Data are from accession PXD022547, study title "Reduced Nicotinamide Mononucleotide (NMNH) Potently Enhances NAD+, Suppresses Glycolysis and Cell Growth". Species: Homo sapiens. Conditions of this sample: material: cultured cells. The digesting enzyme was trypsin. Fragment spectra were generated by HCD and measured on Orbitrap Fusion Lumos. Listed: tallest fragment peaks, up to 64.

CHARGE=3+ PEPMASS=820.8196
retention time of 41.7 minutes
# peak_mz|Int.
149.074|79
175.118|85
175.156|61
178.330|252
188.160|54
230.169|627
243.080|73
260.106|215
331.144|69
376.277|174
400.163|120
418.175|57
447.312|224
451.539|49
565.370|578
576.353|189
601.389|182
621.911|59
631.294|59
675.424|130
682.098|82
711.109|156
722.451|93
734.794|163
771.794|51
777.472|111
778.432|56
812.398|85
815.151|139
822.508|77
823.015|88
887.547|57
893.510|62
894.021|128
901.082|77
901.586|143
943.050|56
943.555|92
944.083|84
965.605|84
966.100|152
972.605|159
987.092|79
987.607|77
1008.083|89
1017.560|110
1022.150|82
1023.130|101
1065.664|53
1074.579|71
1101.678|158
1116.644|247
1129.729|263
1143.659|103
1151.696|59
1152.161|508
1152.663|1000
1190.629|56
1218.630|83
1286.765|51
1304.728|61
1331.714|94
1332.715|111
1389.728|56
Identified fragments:
230.17,cleaved tag
565.37,y(6)++
1129.73,y(6)+
447.31,y(2)+
260.11,b(2)+
576.35,y(3)+
376.28,y(1)+
966.10,y(12)++ iso1
901.59,y(11)++ iso1
815.15,p-NH3+++
675.42,y(4)+
400.16,b(4)-H2O+
1332.72,b(11)+ iso1
1017.56,b(7)+
1331.71,b(11)+
722.45,y(10)++
943.56,b(14)++ iso1
965.61,y(12)++
1218.63,b(10)+
1022.15,y(13)++
901.08,y(11)++
243.08,b(2)-NH3+
1074.58,b(8)+
331.14,b(3)+
893.51,b(13)++
621.91,y(7)++
418.18,b(4)+
943.05,b(14)++
1065.66,y(14)++
Best candidate: MQASIEK(+229.16)GGSLPK(+229.16)VEAK(+229.16)
Confidence: almost certain, 99%
Next best: n/a
Formula: C100[13C]12H193N24[15N]3O31S
Calculated monoisotopic mass: 2459.4390 Da
Precursor mass error: -0.8 ppm
Intensity explained: 47%
Source protein: Nucleophosmin (NPM1, P06748)
Organism: Homo sapiens
Observed mass: 2459.437 Da